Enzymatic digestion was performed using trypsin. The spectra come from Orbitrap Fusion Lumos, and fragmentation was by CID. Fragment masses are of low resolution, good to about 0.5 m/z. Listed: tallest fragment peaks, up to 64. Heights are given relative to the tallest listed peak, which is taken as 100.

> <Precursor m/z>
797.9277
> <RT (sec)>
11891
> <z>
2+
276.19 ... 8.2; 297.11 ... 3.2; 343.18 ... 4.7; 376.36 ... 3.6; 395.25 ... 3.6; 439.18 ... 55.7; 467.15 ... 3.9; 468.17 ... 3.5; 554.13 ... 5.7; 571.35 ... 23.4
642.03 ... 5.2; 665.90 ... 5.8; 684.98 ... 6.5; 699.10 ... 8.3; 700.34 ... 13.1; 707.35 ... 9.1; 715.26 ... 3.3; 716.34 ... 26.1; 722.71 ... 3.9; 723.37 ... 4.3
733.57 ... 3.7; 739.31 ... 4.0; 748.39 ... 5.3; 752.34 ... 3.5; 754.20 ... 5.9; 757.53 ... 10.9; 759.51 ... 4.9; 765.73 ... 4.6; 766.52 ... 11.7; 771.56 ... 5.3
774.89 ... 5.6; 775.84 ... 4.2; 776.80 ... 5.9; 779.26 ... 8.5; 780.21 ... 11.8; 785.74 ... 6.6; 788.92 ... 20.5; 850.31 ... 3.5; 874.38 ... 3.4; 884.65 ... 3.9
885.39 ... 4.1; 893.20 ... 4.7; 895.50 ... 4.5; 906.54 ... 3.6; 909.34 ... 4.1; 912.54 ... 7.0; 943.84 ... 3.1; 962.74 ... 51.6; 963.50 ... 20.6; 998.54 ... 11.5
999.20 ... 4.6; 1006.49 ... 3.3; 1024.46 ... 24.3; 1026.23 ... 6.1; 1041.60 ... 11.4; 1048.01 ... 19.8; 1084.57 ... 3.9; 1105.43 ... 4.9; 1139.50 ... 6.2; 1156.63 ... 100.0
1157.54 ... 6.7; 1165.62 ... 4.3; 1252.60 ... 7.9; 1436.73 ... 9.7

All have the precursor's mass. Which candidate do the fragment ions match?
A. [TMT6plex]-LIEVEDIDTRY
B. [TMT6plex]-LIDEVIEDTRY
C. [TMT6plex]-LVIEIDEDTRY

B, which is [TMT6plex]-LIDEVIEDTRY. Matched b and y ions by option: 8 for A, 13 for B and 8 for C.

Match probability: 0.99
Fragment annotation:
1156.63	b8
439.18	y3
1024.46	y8
571.35	b3
788.92	parent-18(2+)
700.34	b4
1041.60	b7
707.35	b10(2+)
779.26	y6-17
1252.60	y10
912.54	b6
1157.54	b8+i
1139.50	y9
554.13	y4
771.56	a5
343.18	b1
884.65	a6
1006.49	y8-18